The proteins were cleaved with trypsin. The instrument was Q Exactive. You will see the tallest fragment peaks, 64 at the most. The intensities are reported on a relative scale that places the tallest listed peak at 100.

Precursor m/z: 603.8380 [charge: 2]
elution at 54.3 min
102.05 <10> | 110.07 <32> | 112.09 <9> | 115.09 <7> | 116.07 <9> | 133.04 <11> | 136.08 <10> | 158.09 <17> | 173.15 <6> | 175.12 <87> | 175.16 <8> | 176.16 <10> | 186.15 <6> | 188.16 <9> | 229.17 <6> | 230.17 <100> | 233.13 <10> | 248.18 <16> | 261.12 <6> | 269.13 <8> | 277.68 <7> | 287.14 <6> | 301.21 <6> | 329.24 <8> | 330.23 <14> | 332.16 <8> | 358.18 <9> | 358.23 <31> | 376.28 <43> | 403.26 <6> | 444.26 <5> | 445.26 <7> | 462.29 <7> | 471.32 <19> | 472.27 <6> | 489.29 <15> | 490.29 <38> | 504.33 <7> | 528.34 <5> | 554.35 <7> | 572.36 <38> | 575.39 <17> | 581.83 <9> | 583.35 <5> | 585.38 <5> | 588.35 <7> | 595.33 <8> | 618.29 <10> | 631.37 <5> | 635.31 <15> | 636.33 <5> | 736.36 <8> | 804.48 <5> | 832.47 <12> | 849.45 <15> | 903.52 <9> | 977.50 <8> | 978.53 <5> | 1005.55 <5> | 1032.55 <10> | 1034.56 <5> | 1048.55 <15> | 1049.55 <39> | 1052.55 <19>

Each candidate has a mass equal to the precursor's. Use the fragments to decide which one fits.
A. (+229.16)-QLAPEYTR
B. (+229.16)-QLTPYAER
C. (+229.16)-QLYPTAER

B; (+229.16)-QLTPYAER. b and y ion matches: 6 for A, 10 for B and 8 for C.

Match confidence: 0.99
Fragment assignments:
  102.05 E immonium
  112.09 R-NH3 immonium
  136.08 Y immonium
  158.09 y1-NH3
  175.12 y1
  230.17 tag ion
  261.12 y4-NH3++
  287.14 y2-NH3
  330.23 a1
  332.16 internal-PYA
  358.18 y3-NH3
  358.23 b1
  471.32 b2
  554.35 b3-H2O
  572.36 b3
  595.33 precursor-NH3++
  618.29 y5-NH3
  635.31 y5
  736.36 y6
  804.48 a5
  832.47 b5
  849.45 y7
  903.52 b6
  1032.55 b7